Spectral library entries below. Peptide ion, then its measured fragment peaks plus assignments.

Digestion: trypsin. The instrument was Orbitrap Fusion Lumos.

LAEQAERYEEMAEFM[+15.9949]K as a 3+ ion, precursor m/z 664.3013
157.134 <70> = a2
175.119 <17>
185.129 <57> = b2
199.181 <11>
201.087 <20> = internal AE
201.123 <9>
231.098 <8> = internal EE-CO
233.165 <11>
240.098 <14>
241.082 <9> = internal EE-H2O
258.146 <10>
259.093 <36> = internal EE
261.160 <21>
278.154 <47>
314.172 <8> = b3
354.167 <13>
372.177 <21>
374.244 <14>
387.198 <11>
405.214 <9>
421.216 <10>
441.217 <40> = y3
570.260 <17> = y4
610.269 <8>
619.262 <13>
628.339 <11>
629.341 <14>
641.296 <22> = y5
675.294 <13> = y10++
739.819 <17> = y11++
772.345 <20>
775.337 <54> = y12++
830.366 <8> = y13-H2O++
830.854 <20> = y13-NH3++
839.365 <47> = y13++
840.421 <37>
841.422 <85>
842.426 <88>
894.884 <17> = y14-H2O++
901.408 <21>
903.887 <95> = y14++
906.396 <13>
909.377 <10>
930.890 <9> = y15-NH3++
939.405 <100> = y15++
955.507 <13>
1017.433 <13>
1035.437 <14>
1068.590 <10>
1106.473 <14>
1109.458 <20>
1209.519 <9>
1219.534 <13>
1220.503 <9>
1237.515 <37>
1272.515 <10>
1308.541 <8>
1366.553 <42>
1400.578 <9>
1437.589 <38>
1529.611 <18>
1600.656 <17>
1632.652 <8>
1660.657 <12>
Conf.: high, 99%

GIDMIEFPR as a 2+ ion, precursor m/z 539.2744
104.052 <3> = imm M
110.071 <5>
120.080 <18> = imm F
129.102 <12>
130.086 <3>
131.081 <6>
136.075 <6>
143.117 <90> = a2
147.112 <6>
157.133 <3>
159.076 <5>
159.091 <7>
171.076 <4>
171.112 <27> = b2
173.128 <4>
175.118 <12> = y1
185.164 <3>
187.143 <5>
197.127 <3>
199.179 <3>
201.123 <7> = internal ID-CO
215.138 <6> = internal IE-CO
217.134 <10>
219.079 <9> = internal DM-CO
221.128 <7>
229.118 <6> = internal ID
229.154 <4>
233.164 <3>
243.133 <4> = internal IE
245.129 <7> = internal MI
247.074 <10> = internal DM
249.124 <3>
255.144 <15> = y2-NH3
272.171 <13> = y2
286.107 <3>
286.139 <46> = b3
288.135 <2>
341.182 <8>
354.203 <3>
360.159 <4> = internal IDM
402.214 <4> = y3-NH3
417.181 <4> = b4
419.240 <30> = y3
489.202 <3> = internal DMIE
490.301 <7>
529.333 <3>
530.270 <9> = y4-H2O
548.283 <60> = y4
577.332 <4>
661.366 <57> = y5
674.386 <3>
677.408 <2>
690.417 <5>
773.457 <3>
792.406 <37> = y6
805.445 <14>
807.438 <3>
832.399 <3>
853.483 <2>
889.422 <3> = y7-H2O
890.405 <3> = y7-NH3
902.495 <2>
907.433 <100> = y7
918.533 <4>
Conf.: high, 99%

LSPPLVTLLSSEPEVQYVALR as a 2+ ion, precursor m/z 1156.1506
159.092 <5>
167.118 <4> = internal PP-CO
175.119 <17> = y1
178.282 <5>
183.149 <12> = internal PL-CO
195.112 <6> = internal PP
201.123 <5> = b2
211.144 <18> = internal PL
212.141 <5>
215.139 <5> = internal TL
227.103 <7> = internal EP
280.202 <5>
288.204 <5> = y2
296.197 <6>
308.197 <47> = internal PPL
310.214 <8> = internal PLV
325.225 <8>
326.172 <5> = internal PEV
359.241 <9> = y3
374.209 <4>
379.271 <21>
393.250 <5>
395.230 <12> = b4
407.266 <60> = internal PPLV
411.259 <4> = internal PLVT
490.303 <18> = b5-H2O
494.299 <8>
506.333 <4>
508.313 <21> = b5
524.344 <4> = internal PLVTL
576.280 <4>
589.374 <5> = b6-H2O
593.403 <7>
603.387 <9>
607.383 <9> = b6
621.392 <22>
690.419 <9> = b7-H2O
706.481 <8>
708.433 <8> = b7
734.480 <15>
749.439 <6> = y6
803.502 <9> = b8-H2O
821.512 <14> = b8
848.495 <13> = y7
934.604 <4> = b9
1047.074 <4> = y19-H2O++
1047.590 <8> = y19-NH3++
1056.091 <33> = y19++
1056.593 <51> = y9-H2O
1074.594 <91> = y9
1203.634 <22> = y10
1290.667 <46> = y11
1359.689 <6> = y12-H2O
1377.699 <100> = y12
1487.843 <4>
1490.784 <66> = y13
1540.785 <14>
1574.843 <5>
1603.866 <32> = y14
1687.914 <4>
1704.912 <57> = y15
1803.987 <17> = y16
1917.050 <4> = y17
1918.058 <7> = y17 M+1
Conf.: high, 99%